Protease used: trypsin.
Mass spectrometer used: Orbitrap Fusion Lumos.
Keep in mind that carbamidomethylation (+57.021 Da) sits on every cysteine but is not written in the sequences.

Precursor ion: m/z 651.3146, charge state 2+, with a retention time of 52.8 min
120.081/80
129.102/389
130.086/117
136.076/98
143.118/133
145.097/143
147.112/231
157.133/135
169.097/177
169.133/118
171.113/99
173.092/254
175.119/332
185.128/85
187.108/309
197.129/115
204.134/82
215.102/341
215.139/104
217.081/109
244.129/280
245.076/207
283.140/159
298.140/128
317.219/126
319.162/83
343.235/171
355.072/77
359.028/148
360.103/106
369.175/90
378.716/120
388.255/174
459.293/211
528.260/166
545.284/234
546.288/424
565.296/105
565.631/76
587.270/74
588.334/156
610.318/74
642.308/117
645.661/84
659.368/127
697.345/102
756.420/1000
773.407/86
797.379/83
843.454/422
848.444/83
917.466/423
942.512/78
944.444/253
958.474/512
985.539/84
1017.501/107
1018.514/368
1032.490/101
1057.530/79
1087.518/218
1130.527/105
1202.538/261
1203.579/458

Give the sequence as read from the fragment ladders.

Since the precursor at m/z 651.3146 has charge 2+, its neutral mass is 1300.615 Da.

The y-ion series, read from the C-terminus, with a start of 19.018 (water plus a proton):
y1 147.112: +128.094 = K
y3 317.219: +170.107 = a gap, perhaps A + V, or G + L/I
y4 388.255: +71.036 = A
y5 459.293: +71.038 = A
y6 588.334: +129.041 = E
y7 659.368: +71.034 = A
y8 756.420: +97.052 = P
y9 843.454: +87.034 = S
y10 958.474: +115.020 = D
y11 1087.518: +129.044 = E
y12 1202.538: +115.020 = D
What remains between the final y ion and the whole peptide (MH+)? 99.08 = V

These singly charged ions give only part of the sequence: VDEDSPAEAA(170.107 Da)K.

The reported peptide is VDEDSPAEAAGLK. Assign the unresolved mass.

170.107 = GL (calculated 170.106)
Calculated mass 1300.615 Da; observed 1300.615 Da.

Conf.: 0.99
Fragment assignments: y1-H2O 129.102, y1-NH3 130.086, y1 147.112, a2 187.108, b2 215.102, internal-PAE 298.140, y3 317.219, internal-DED 360.103, internal-PAEA 369.175, y8++ 378.716, y4 388.255, y5 459.293, y6 588.334, parent-H2O++ 642.308, y7 659.368, y8 756.420, y9 843.454, y10 958.474, y11 1087.518, y12 1202.538